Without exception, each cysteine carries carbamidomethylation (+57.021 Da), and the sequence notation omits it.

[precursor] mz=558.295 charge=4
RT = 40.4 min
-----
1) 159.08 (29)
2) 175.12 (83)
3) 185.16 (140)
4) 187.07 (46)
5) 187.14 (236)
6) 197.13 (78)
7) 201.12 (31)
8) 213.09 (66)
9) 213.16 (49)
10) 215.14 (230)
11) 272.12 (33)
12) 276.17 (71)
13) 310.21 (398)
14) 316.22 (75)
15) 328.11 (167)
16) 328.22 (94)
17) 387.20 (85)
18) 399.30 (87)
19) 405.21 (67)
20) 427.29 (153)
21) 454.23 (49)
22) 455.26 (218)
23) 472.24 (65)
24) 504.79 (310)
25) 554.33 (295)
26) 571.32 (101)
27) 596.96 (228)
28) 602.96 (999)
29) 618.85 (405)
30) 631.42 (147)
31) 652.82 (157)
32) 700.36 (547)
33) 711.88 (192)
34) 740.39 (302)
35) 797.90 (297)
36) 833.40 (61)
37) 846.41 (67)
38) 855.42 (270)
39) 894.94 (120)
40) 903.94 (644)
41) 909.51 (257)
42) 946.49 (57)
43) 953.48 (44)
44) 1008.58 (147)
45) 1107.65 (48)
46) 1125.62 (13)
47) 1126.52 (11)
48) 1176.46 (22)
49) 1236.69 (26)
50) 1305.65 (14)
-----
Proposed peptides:
1. VGDTVVYPHHGAALIE[Dehydrated]AIETR: 0.20
2. VGDTVVYPHHGAALIEAIE[Dehydrated]TR: 0.10
3. other: 0.70
The peaks do not settle the modification site.
Fragment matches, taking the likeliest candidate: 700.36 is y6 | 740.39 is y14-NH3^2 | 652.82 is b13^2 | 387.20 is y3-H2O | 175.12 is y1 | 276.17 is y2 | 405.21 is y3 | 472.24 is b5 | 454.23 is b5-H2O | 272.12 is b3 | 1125.62 is y11

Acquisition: Sample origin: Mycolicibacterium smegmatis. Anti-FLAG M2 resin immunoprecipitation from lysates, elution with 3x FLAG peptide, tryptic digestion; nanoLC on Acclaim PepMap100 50 cm column coupled to Orbitrap Fusion Lumos, label-free. The proteins underwent trypsin digestion. Acquisition: HCD on Orbitrap Fusion Lumos.